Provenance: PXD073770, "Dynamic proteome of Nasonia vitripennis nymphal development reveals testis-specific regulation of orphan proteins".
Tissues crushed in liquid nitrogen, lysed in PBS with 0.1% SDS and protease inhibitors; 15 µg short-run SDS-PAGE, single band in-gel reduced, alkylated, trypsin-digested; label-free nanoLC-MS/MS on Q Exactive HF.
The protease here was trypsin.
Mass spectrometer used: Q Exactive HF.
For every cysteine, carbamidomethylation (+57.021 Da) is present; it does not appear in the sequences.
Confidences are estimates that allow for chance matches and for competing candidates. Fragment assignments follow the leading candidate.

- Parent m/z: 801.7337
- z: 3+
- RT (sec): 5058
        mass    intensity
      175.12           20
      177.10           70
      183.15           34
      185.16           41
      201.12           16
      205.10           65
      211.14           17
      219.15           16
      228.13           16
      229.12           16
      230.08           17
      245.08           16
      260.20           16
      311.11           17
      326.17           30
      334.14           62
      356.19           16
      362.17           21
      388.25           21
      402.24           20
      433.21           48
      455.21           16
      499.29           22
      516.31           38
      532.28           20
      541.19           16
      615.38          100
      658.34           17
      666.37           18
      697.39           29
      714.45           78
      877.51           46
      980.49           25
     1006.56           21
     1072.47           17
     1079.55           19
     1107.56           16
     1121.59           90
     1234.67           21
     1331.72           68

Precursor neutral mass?
Take the m/z, subtract 1.00728, multiply what remains by 3, and you get 2402.179 Da.

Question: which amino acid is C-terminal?
Lysine, i.e. K.

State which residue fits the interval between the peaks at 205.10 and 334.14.
Observed 129.04, residue mass 129.04, matched to glutamate (E).

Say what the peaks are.
260.20 y(2); 388.25 y(3); 516.31 y(4); 615.38 y(5); 714.45 y(6); 877.51 y(7); 1006.56 y(8); 1121.59 y(9); 1234.67 y(10); 1331.72 y(11); 666.37 y(11)^2; 205.10 b(2); 334.14 b(3); 433.21 b(4); 532.28 b(5); 1072.47 b(9); 499.29 y(4)-NH3; 177.10 a(2); 183.15 PI-CO internal; 201.12 EV-CO internal; 211.14 PI internal; 228.13 VQ internal; 229.12 EV internal; 245.08 DE internal; 311.11 YM(ox) internal; 326.17 PID internal

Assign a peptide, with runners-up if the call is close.
GFEVVYM(ox)TEPIDEYVVQQLK (confidence 0.99)